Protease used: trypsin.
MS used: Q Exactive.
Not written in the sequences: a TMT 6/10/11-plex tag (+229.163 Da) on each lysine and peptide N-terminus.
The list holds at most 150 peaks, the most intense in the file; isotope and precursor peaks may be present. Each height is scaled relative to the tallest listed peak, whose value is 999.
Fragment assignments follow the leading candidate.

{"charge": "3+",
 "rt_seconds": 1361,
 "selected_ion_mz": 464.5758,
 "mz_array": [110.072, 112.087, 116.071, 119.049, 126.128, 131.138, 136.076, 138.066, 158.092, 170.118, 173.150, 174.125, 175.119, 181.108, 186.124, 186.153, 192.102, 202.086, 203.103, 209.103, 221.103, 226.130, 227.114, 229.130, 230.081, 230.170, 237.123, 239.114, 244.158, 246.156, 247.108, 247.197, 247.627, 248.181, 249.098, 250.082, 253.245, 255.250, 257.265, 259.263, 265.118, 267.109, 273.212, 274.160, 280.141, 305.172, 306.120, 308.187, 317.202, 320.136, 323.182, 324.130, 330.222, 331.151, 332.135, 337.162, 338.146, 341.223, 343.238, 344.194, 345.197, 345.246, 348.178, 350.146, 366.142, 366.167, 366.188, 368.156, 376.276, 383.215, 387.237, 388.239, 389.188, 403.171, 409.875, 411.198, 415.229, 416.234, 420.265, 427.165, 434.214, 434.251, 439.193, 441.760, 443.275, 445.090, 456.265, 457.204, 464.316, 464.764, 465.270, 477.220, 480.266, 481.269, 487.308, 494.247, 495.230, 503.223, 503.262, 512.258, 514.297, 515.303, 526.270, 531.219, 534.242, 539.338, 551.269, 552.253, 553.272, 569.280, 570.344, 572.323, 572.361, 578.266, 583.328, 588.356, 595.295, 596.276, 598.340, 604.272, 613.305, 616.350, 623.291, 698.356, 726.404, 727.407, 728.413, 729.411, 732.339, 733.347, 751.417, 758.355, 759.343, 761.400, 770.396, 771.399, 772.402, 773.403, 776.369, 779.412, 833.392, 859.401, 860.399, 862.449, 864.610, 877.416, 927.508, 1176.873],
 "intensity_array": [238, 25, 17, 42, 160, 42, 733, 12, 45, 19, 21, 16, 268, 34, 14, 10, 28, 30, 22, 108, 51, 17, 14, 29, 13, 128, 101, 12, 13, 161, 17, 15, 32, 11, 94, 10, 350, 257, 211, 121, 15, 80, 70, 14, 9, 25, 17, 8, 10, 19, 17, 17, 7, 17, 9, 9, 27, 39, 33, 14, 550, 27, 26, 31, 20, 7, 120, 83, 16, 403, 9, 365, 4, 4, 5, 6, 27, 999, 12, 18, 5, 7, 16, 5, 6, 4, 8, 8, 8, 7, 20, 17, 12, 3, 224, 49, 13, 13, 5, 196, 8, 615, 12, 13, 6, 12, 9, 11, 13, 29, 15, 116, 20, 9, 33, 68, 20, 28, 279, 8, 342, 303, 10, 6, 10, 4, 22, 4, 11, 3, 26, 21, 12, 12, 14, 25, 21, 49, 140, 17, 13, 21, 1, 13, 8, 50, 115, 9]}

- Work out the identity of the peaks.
  416.234 [b2]; 136.076 [Y immonium]; 515.303 [b3]; 345.197 [b1]; 383.215 [y3]; 388.239 [a2]; 613.305 [y5]; 616.350 [b4]; 598.340 [b4-H2O]; 175.119 [y1]; 110.072 [H immonium]; 487.308 [a3]; 512.258 [y4]; 246.156 [y2]; 126.128 [reporter ion]; 776.369 [y6]; 230.170 [intact tag]; 366.188 [y3-NH3]; 209.103 [HA internal]; 237.123 [TY-CO internal]; 249.098 [EH-H2O internal]; 368.156 [TEH internal]; 267.109 [EH internal]; 588.356 [a4]; 877.416 [y7]; 494.247 [y4-H2O]; 158.092 [y1-NH3]; 131.138 [reporter ion]; 181.108 [HA-CO internal]; 247.627 [y4-H2O^2]; 350.146 [TEH-H2O internal]; 229.130 [y2-NH3]; 596.276 [y5-NH3]; 338.146 [EHA internal]; 751.417 [a5]; 112.087 [R-NH3 immonium]; 758.355 [y6-H2O]; 859.401 [y7-H2O]; 595.295 [y5-H2O]; 320.136 [EHA-H2O internal]; 779.412 [b5]; 247.108 [TY-H2O internal]; 439.193 [TEHA internal]; 265.118 [TY internal]; 862.449 [b6-H2O]; 531.219 [YTEH internal]; 495.230 [y4-NH3]; 759.343 [y6-NH3]; 239.114 [EH-CO internal]; 761.400 [b5-H2O]; 317.202 [a1]; 366.167 [TYT internal]; 860.399 [y7-H2O isotope]

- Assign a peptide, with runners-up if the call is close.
  DAVTYTEHAR, 99%